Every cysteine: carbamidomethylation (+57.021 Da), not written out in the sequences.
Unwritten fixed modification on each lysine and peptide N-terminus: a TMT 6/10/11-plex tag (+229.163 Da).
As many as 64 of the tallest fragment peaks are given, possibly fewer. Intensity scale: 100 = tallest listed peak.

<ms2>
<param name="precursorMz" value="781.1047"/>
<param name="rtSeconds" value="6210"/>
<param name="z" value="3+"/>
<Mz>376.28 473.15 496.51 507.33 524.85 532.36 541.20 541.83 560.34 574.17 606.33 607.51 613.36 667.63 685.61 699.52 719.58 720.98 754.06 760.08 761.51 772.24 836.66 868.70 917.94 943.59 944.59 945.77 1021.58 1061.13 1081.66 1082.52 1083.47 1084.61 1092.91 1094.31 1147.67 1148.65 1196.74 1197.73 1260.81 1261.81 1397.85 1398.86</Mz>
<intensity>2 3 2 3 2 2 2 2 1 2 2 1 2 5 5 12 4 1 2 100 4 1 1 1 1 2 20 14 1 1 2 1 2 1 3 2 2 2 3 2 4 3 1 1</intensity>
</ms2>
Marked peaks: 507.33 (y2), 606.33 (y3), 719.58 (y4), 944.59 (y6), 473.15 (y6++), 1081.66 (y7), 1147.67 (b10), 1260.81 (b11), 699.52 (b12++), 945.77 (y6 isotope), 1082.52 (y7 isotope), 1148.65 (b10 isotope), 1261.81 (b11 isotope)
Interpretation: AGVGVCAM[Oxidation]GVLHPQLVMK
Reliability: high
Mods: oxidation on M8; Calculated monoisotopic mass: 2340.2886 Da; Error: +1.6 ppm; Share of listed intensity explained: 31%; Cleavages seen: 6 of 17; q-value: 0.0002; Taxon: Paratrimastix pyriformis; Residues whose order the peaks leave open: A1-V10, P13-Q14, M17-K18

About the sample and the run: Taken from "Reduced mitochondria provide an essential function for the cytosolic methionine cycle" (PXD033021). The sample was sourced from Paratrimastix pyriformis. The sample: material: cells; tmt channels: differential centrifugation subcellular fractions (LOPIT). The enzyme used for digestion was trypsin. These are CID spectra acquired on Orbitrap Fusion. MS2 resolution: low (0.5 m/z tolerance).